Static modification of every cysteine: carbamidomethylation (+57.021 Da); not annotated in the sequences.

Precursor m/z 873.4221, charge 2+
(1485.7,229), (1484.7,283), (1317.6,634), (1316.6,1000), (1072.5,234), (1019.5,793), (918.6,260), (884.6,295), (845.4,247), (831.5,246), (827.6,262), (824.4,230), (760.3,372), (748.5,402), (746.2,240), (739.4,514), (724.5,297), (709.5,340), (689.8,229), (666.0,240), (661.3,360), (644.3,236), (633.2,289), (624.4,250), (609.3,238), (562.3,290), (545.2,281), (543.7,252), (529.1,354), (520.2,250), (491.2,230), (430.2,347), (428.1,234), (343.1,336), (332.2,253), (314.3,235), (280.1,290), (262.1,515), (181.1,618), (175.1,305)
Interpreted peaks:
- y6, 661.3
- y7 +V, 760.3
- y8 +A, 831.5
- y9 +S, 918.6
- y10 +T, 1019.5
- y13 +PSL, 1316.6
- y15 +PA, 1484.7
- b2 +NM[Oxidation], 262.1
- b4 +PA, 430.2
- y4-NH3, 428.1
- y6-NH3, 644.3
- y13 13C, 1317.6
- y15 13C, 1485.7
ID: NM[Oxidation]PAPSLTSAVDTNSPK (90%)
Mods: oxidation on M2
Theoretical neutral mass: 1744.8302 Da
Precursor error: -0.3 ppm
Bonds covered: 7 of 16
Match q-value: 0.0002
Protein's organism: Trichodesmium erythraeum
Measured neutral mass: 1744.830 Da
Order not shown by the fragments: N1-M2, P3-A4, P5-L7, D12-K17

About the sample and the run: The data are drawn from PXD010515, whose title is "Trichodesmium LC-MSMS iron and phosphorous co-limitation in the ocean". The origin of the sample is Trichodesmium erythraeum IMS101. Experimental condition: strain: IMS101. Enzyme used for proteolysis: trypsin. Analysis was carried out on Orbitrap Fusion. Fragment m/z values are accurate only to about 0.5.